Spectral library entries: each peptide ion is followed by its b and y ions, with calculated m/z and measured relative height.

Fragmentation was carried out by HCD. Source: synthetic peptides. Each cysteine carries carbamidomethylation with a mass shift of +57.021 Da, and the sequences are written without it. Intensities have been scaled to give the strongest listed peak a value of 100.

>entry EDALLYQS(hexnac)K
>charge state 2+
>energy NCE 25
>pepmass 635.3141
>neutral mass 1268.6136
Peak mz rel_int Annotation
1 245.0768 47 b2
2 316.1139 100 b3
3 429.1980 85 b4
4 542.2820 60 b5
5 565.2828 10 y3
6 705.3454 42 b6
7 728.3461 69 y4
8 833.4039 43 b7
9 841.4302 63 y5
10 954.5142 23 y6
11 1025.5514 7 y7

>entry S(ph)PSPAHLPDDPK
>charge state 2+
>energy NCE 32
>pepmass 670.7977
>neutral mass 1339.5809
Peak mz rel_int Annotation
1 147.1128 7 y1
2 244.1656 100 y2
3 265.0584 5 b2
4 352.0904 2 b3
5 359.1925 3 y3
6 411.2112 2 y7++
7 495.2562 7 y9++
8 538.7722 3 y10++
9 571.2722 14 y5
10 587.2986 6 y11++
11 657.2392 2 b6
12 684.3563 4 y6
13 770.3233 3 b7
14 821.4152 3 y7
15 892.4523 2 y8
16 989.5051 10 y9
17 1076.5371 1 y10
18 1097.4299 8 b10

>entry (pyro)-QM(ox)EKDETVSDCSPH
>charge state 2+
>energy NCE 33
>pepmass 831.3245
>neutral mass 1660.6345
Peak mz rel_int Annotation
1 156.0768 38 y1
2 253.1295 100 y2
3 259.0747 13 b2
4 340.1616 13 y3
5 388.1173 4 b3
6 500.1922 24 y4
7 516.2123 4 b4
8 524.2186 1 b9++
9 615.2191 11 y5
10 631.2392 15 b5
11 637.7695 10 y11++
12 702.2512 48 y6
13 760.2818 8 b6
14 801.3196 17 y7
15 861.3295 4 b7
16 902.3672 19 y8
17 960.3979 6 b8
18 1031.4098 12 y9
19 1047.4299 2 b9
20 1146.4368 21 y10
21 1162.4569 5 b10
22 1274.5317 2 y11
23 1409.5195 2 b12

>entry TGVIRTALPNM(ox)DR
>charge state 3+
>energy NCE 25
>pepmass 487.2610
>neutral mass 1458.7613
Peak mz rel_int Annotation
1 159.0764 11 b2
2 175.1190 3 y1
3 258.1448 7 b3
4 290.1459 1 y2
5 314.6925 2 b6++
6 324.6421 85 y5++
7 350.2110 16 b7++
8 381.1842 6 y6++
9 406.7531 7 b8++
10 437.1813 4 y3
11 527.3300 4 b5
12 545.2771 9 y9++
13 551.2242 12 y4
14 601.8192 53 y10++
15 648.2770 100 y5
16 651.3533 43 y11++
17 679.8641 45 y12++
18 699.4148 46 b7
19 761.3610 5 y6
20 812.4988 49 b8

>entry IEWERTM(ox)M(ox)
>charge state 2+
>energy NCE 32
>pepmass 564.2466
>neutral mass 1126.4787
Peak mz rel_int Annotation
1 166.0532 16 y1
2 243.1339 45 b2
3 313.0887 7 y2
4 414.1363 5 y3
5 429.2133 3 b3
6 443.1833 7 y6++
7 570.2374 19 y4
8 699.2800 44 y5
9 714.3569 5 b5
10 815.4046 4 b6
11 885.3593 100 y6
12 962.4400 5 b7
13 1014.4019 33 y7

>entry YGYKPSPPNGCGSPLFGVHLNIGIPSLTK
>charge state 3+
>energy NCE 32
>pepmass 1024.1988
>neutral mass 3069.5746
Peak mz rel_int Annotation
1 147.1128 14 y1
2 221.0921 10 b2
3 248.1605 22 y2
4 361.2445 8 y3
5 384.1554 21 b3
6 448.2766 6 y4
7 512.2504 8 b4
8 545.3293 100 y5
9 596.8561 14 y11++
10 609.3031 8 b5
11 658.4134 3 y6
12 683.2982 4 b13++
13 696.3351 22 b6
14 715.4349 20 y7
15 748.4352 4 y14++
16 788.3666 3 b15++
17 793.3879 4 b7
18 828.5189 6 y8
19 853.5036 7 y16++
20 890.4407 3 b8
21 925.5303 5 y18++
22 942.5618 19 y9
23 1008.4753 11 b19++
24 1055.6459 17 y10
25 1061.5051 3 b10
26 1065.0173 5 b20++
27 1122.0387 9 b21++
28 1139.6042 4 y22++
29 1178.5808 5 b22++
30 1188.1306 50 y23++
31 1192.7048 14 y11
32 1207.0916 13 b23++
33 1231.6466 4 y24++
34 1263.6335 15 b24++
35 1280.1731 24 y25++
36 1348.7947 9 y13
37 1355.6759 3 b26++
38 1365.5892 8 b13
39 1495.8632 5 y14
40 1706.0000 5 y16
41 1878.8843 4 b18

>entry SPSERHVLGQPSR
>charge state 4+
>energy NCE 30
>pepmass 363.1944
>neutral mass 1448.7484
Peak mz rel_int Annotation
1 175.1190 37 y1
2 180.1055 26 y3++
3 185.0921 9 b2
4 232.1138 11 b6+++
5 262.1510 39 y2
6 347.6670 43 b6++
7 359.2037 100 y3
8 397.2012 25 b7++
9 447.2512 10 y8++
10 453.7432 13 b8++
11 482.2540 15 b9++
12 487.2623 5 y4
13 544.2838 5 y5
14 546.2833 1 b10++
15 557.2678 11 b5
16 694.3267 48 b6
17 793.3951 10 b7
18 963.5007 1 b9

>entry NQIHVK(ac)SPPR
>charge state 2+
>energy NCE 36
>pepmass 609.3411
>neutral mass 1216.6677
Peak mz rel_int Annotation
1 175.1190 12 y1
2 243.1088 69 b2
3 272.1717 4 y2
4 356.1928 17 b3
5 369.2245 24 y3
6 431.7483 50 y7++
7 456.2565 28 y4
8 488.2903 11 y8++
9 493.2518 18 b4
10 552.3196 1 y9++
11 592.3202 11 b5
12 626.3621 62 y5
13 725.4304 67 y6
14 762.4257 6 b6
15 849.4577 4 b7
16 862.4894 100 y7
17 975.5734 33 y8